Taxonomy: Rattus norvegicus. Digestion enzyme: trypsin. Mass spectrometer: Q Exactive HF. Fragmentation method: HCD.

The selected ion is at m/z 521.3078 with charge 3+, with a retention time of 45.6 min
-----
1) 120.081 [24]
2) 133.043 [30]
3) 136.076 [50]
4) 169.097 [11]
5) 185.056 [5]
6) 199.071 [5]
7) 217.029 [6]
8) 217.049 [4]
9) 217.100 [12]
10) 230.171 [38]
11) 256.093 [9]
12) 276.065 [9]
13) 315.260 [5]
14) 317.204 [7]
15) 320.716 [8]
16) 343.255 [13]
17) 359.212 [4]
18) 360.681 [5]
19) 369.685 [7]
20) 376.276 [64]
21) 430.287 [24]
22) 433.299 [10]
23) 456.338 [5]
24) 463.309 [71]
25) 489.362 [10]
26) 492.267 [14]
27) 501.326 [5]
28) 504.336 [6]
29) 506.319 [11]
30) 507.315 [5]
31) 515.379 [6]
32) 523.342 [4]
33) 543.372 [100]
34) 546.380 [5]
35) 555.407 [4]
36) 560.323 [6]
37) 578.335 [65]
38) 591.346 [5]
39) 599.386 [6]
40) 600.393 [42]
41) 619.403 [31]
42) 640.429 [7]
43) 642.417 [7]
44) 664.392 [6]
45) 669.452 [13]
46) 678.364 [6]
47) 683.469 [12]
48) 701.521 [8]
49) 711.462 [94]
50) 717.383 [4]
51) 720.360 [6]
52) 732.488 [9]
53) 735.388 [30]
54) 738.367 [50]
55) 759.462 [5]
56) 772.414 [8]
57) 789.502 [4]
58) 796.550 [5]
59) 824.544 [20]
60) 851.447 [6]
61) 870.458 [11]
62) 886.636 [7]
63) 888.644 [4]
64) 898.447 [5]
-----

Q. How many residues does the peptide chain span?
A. Residues: 10.

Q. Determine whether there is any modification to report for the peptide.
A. Yes. To be listed: a TMT 6/10/11-plex tag on the N-terminus, carbamidomethylation on C7 and a TMT 6/10/11-plex tag on K10.

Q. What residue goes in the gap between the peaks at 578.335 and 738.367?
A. It works out to 160.032, which fits cysteine (C) with carbamidomethylation (residue mass 160.031).

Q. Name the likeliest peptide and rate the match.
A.
  (+229.16)-SLLPALC(+57.02)DSK(+229.16) (confident)

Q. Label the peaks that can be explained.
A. 133.043 -> imm. C(cam) | 169.097 -> PA internal | 230.171 -> cleaved tag | 276.065 -> C(+57.02)D internal | 317.204 -> b1 | 360.681 -> y4-H2O²⁺ | 369.685 -> y4²⁺ | 376.276 -> y1 | 430.287 -> b2 | 463.309 -> y2 | 515.379 -> a3 | 543.372 -> b3 | 560.323 -> y3-H2O | 578.335 -> y3 | 640.429 -> b4 | 683.469 -> a5 | 711.462 -> b5 | 720.360 -> y4-H2O | 738.367 -> y4 | 796.550 -> a6 | 824.544 -> b6 | 851.447 -> y5

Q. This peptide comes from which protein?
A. DNA repair nuclease/redox regulator APEX1 (Apex1, P43138), residues 289 to 298.

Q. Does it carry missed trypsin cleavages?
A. It has none.

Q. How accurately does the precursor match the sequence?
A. Taking 521.3056 as the calculated m/z, the error equals +4.1 ppm.

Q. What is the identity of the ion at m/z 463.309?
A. The ion y2 gives the peak at m/z 463.309; it corresponds to the last 2 residues (SK), charge 1+.